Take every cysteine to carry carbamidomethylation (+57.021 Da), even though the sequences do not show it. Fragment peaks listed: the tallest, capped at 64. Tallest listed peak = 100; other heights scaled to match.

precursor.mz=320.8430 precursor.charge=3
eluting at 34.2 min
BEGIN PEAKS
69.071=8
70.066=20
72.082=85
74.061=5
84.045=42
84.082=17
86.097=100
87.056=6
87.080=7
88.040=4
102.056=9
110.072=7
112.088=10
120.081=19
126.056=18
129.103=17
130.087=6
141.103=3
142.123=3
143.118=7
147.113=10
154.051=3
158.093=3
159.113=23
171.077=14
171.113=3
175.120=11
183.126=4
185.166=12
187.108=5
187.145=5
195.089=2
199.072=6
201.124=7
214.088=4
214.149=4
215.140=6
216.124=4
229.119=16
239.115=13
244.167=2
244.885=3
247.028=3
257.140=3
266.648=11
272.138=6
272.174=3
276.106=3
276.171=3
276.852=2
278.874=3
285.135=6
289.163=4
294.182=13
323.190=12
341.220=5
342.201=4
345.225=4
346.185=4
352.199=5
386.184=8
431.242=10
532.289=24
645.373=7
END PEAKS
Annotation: {"147.113": "y1+", "74.061": "y1++", "294.182": "y2+", "431.242": "y3+", "216.124": "y3++", "532.289": "y4+", "266.648": "y4++", "645.373": "y5+", "323.190": "y5++", "129.103": "y1-H2O+", "130.087": "y1-NH3+", "276.171": "y2-H2O+", "199.072": "b2-H2O+", "102.056": "a1+", "159.113": "internal SV-CO", "187.108": "internal SV", "187.145": "internal IT-CO", "215.140": "internal IT", "239.115": "internal TH", "257.140": "internal HF-CO", "285.135": "internal HF", "352.199": "internal ITH", "386.184": "internal THF", "72.082": "Imm-V", "84.045": "Imm-E-H2O", "84.082": "Imm-K-NH3", "86.097": "Imm-L/I", "110.072": "Imm-H", "120.081": "Imm-F"}
Interpretation: ESVITHFK - 0.99
Mods: none; Formula: C44H69N11O13; Calculated mass: 959.5076 Da; Bond coverage: 5 of 7; Taxon: Homo sapiens; Observed mass: 959.507 Da; Residues whose order the peaks leave open: E1-V3

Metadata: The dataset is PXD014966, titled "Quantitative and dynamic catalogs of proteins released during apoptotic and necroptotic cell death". Sample organism: Homo sapiens. Experimental condition: time: 3 h; method: label-free. Protein digestion was performed with trypsin. Fragment ions were generated by HCD.